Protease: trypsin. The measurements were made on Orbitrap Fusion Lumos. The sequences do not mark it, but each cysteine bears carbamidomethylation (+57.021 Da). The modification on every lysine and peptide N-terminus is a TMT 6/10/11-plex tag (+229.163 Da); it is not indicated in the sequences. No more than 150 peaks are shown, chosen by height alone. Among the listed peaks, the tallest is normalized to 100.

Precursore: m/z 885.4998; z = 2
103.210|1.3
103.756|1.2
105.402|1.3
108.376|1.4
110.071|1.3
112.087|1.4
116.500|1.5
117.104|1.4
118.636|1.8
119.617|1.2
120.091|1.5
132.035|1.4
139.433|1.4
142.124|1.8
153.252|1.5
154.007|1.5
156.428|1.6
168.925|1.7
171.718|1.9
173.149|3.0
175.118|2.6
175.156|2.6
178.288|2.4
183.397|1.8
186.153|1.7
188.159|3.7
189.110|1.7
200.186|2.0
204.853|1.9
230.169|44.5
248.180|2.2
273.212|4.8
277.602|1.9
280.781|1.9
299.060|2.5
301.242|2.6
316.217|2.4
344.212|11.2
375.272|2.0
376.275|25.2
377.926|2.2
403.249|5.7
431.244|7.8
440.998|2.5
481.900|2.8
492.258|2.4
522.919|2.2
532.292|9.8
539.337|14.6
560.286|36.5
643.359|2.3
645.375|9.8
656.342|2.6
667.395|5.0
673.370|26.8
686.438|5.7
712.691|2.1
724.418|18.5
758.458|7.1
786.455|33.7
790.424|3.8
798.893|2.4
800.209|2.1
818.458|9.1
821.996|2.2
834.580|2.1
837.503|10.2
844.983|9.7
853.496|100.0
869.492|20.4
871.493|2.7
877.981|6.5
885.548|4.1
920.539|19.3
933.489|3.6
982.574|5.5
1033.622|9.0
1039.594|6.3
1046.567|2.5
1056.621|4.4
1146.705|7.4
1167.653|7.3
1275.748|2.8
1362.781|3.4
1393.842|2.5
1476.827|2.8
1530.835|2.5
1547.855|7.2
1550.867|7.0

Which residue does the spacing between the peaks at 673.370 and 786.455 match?
The step is 113.085; leucine or isoleucine (L/I) has residue mass 113.084 and matches it.

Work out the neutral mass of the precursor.
Evaluating 2 × (m/z − 1.00728) gives 1768.985 Da.

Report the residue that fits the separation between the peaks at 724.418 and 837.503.
Here the gap is 113.085, a match for leucine or isoleucine (L/I) with its residue mass of 113.084.

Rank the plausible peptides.
- NSELLM[+15.9949]LGQYK: very high

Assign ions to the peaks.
{"853.496": "prec-CH4SO++", "230.169": "intact tag", "560.286": "b3", "786.455": "b5", "673.370": "b4", "376.275": "y1", "869.492": "b6-CH4SO", "920.539": "y6-CH4SO", "724.418": "y4", "539.337": "y2", "344.212": "b1", "837.503": "y5", "532.292": "a3", "645.375": "a4", "1033.622": "y7-CH4SO", "431.244": "b2", "1146.705": "y8-CH4SO", "1167.653": "b9-CH4SO", "758.458": "a5", "1039.594": "b8-CH4SO", "403.249": "a2", "982.574": "b7-CH4SO", "667.395": "y3", "933.489": "b6", "1362.781": "y10-CH4SO", "1275.748": "y9-CH4SO", "656.342": "b4-NH3", "1046.567": "b7", "316.217": "a1"}

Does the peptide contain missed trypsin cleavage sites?
Missed sites: 0.

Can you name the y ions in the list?
y1, y2, y3, y4 and y5.